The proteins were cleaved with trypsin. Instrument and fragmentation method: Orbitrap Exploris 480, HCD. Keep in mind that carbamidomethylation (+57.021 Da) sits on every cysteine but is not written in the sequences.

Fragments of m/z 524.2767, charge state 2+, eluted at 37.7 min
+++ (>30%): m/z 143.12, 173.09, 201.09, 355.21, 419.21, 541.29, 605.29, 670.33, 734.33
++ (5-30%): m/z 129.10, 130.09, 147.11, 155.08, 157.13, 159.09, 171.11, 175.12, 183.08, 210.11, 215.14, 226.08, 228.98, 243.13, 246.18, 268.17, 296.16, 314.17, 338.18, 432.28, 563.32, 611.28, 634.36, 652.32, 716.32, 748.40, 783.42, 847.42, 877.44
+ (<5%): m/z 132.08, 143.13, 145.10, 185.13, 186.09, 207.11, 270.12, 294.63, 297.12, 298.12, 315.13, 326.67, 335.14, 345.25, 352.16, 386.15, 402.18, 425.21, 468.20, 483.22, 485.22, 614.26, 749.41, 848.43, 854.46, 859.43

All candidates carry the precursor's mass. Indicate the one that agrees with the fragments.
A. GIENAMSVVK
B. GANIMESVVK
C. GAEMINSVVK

Candidate A. The number of matched b and y ions is 9 for A, 4 for B and 4 for C.

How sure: 0.99
What each peak is:
y1-18: 129.10
y1-17: 130.09
a2: 143.12
y1: 147.11
b2: 171.11
y2: 246.18
internal ENA-18: 297.12
internal ENA: 315.13
y3: 345.25
y4: 432.28
y5: 563.32
y6: 634.36
y7: 748.40
y8-18: 859.43
y8: 877.44